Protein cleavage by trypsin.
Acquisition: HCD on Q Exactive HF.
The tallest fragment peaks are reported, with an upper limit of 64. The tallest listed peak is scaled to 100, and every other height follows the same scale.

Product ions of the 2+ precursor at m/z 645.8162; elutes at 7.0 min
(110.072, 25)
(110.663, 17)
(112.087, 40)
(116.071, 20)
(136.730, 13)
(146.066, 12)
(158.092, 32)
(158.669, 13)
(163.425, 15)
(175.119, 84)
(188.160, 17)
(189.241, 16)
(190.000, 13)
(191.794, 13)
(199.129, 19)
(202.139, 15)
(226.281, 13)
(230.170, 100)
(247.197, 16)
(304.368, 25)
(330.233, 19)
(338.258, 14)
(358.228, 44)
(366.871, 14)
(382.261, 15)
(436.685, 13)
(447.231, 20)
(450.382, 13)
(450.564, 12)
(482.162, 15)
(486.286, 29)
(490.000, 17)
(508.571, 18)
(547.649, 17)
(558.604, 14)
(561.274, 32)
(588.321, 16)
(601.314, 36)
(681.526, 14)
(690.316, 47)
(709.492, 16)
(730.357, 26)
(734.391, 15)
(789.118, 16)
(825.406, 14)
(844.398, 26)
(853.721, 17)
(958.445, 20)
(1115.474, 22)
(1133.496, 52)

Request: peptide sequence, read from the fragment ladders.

Precursor (2+) at m/z 645.8162: neutral mass 1289.618 Da.

y ladder, starting at 19.018 for water plus a proton, read from the C-terminus:
y1 175.119: +156.101 = R
y? 447.231: +272.112 = a gap of unknown composition
y? 561.274: +114.043 = N
y? 690.316: +129.042 = E
Gap from the last y ion to MH+: 600.31 = a gap of unknown composition

b series | from N-terminus | start H+ (1.007):
b1 358.228: +357.221 = Q with the terminal +229.16
b2 486.286: +128.058 = Q
b3 601.314: +115.028 = D
b4 730.357: +129.043 = E
b5 844.398: +114.041 = N
b6 958.445: +114.047 = N
From the end of the b ladder to the whole peptide (MH+, less water): 314.17 = a gap of unknown composition

Between the cleavages of b 958.445 and y 175.119, by the precursor mass: 158.07 = a mass that would fit A + S, or G + T

Result: [+229.1629]-QQDENN{158.07}R, incomplete where a mass is shown.

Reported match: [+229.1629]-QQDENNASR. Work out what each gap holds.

The gap of 158.07 is AS, calculated 158.069.
Peptide mass: 1289.616 Da (calculated).

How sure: 0.99
Peak annotations: cleaved tag (230.170), y1 (175.119), y6 (690.316), b1 (358.228), immonium R-NH3 (112.087), b3 (601.314), y1-NH3 (158.092), y5 (561.274), b2 (486.286), b4 (730.357), b5 (844.398), b6 (958.445), y4 (447.231), a1 (330.233)